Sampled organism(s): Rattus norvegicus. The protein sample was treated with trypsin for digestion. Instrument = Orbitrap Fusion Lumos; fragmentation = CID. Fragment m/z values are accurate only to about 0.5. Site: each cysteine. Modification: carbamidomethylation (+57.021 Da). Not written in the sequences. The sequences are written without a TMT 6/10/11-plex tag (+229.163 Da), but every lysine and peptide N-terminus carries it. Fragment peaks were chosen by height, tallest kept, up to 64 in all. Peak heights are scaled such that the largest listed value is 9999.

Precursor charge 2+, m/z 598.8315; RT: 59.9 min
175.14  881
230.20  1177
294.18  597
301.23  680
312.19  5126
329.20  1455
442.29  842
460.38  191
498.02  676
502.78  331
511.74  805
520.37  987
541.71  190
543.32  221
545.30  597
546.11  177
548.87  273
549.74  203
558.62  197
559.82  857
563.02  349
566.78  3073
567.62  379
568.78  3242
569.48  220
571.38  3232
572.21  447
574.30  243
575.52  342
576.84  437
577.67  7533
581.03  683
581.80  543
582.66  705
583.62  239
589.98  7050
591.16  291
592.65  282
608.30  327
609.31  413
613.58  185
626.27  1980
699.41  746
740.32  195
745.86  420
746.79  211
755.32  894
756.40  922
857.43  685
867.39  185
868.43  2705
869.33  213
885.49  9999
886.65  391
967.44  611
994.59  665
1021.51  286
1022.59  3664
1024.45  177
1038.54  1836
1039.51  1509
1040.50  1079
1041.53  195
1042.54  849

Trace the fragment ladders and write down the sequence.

The 2+ precursor ion, m/z 598.8315, has neutral mass 1195.648 Da.

Here is the y series, read from the C-terminus and starting from water plus a proton (19.018):
y1 175.14: +156.12 = R
y2 312.19: +137.05 = H
y 626.27: +314.08 = a gap, perhaps Q + W
y 755.32: +129.05 = E
y 868.43: +113.11 = L/I
The last y ion falls 328.23 short of MH+, which corresponds to V with the terminal +229.16

b series, read from the N-terminus, starting from a proton (1.007):
b1 329.20: +328.19 = V with the terminal +229.16
b2 442.29: +113.09 = L/I
b3 571.38: +129.09 = E
b4 699.41: +128.03 = Q
b5 756.40: +56.99 = G
b6 885.49: +129.09 = E
b7 1022.59: +137.10 = H
Delta (MH+ - H2O - last b): 156.06 = R

Peptide match VLEQGEHR; calc. mass 1195.651 Da. Note that the steps do not separate L from I.

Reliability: 0.99
Fragment ions: 175.14: y1; 294.18: y2-H2O; 301.23: a1; 312.19: y2; 329.20: b1; 442.29: b2; 511.74: b7 2+; 543.32: a3; 571.38: b3; 572.21: b3 13C; 589.98: p-H2O 2+; 608.30: y5-H2O; 609.31: y5-NH3; 626.27: y5; 699.41: b4; 755.32: y6; 756.40: b5; 868.43: y7; 869.33: y7 13C; 885.49: b6; 886.65: b6 13C; 994.59: a7; 1022.59: b7